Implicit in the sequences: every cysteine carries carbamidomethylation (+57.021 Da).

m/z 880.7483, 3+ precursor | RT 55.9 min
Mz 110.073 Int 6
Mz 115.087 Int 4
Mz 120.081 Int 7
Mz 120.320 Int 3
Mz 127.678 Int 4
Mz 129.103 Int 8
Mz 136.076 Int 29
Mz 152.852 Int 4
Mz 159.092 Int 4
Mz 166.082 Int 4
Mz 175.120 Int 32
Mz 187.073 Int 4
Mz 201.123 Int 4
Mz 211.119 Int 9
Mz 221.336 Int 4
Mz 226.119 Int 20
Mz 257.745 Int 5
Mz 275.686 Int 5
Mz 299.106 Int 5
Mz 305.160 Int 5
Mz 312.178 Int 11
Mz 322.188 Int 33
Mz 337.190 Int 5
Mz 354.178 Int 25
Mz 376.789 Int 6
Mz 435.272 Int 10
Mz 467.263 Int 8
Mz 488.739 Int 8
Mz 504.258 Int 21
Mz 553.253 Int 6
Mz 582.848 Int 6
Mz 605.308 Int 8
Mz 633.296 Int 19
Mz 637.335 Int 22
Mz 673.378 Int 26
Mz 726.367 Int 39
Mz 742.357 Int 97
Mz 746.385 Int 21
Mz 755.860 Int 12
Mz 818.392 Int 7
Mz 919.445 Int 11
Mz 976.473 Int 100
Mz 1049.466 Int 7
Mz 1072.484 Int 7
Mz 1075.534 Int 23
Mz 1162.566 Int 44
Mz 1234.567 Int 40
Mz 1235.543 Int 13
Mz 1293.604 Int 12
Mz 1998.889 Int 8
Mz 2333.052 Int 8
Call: PQQLGM[Oxidation]FTEGELMSVGMDTFIHR 99%
Source protein: Serine/threonine-protein kinase STK11 (STK11, Q15831)
Neutral mass: 2639.223 Da
Order not fixed by the main ion series: P1-Q2, G5-F7, E9-L12, G16-D18, T19-I21
Fragment annotation: imm. H at 110.073; imm. F at 120.081; y_1 at 175.120; int(EG) at 187.073; b_2 at 226.119; y_2 at 312.178; y_5++ at 337.190; b_3 at 354.178; b_4 at 467.263; y_8++ at 488.739; y_5 at 673.378; b_7 at 818.392; b_8 at 919.445; y_8 at 976.473; y_9 at 1075.534; y_10 at 1162.566; y_11 at 1293.604

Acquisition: The sample was sourced from Homo sapiens. Peptide fragmentation: HCD.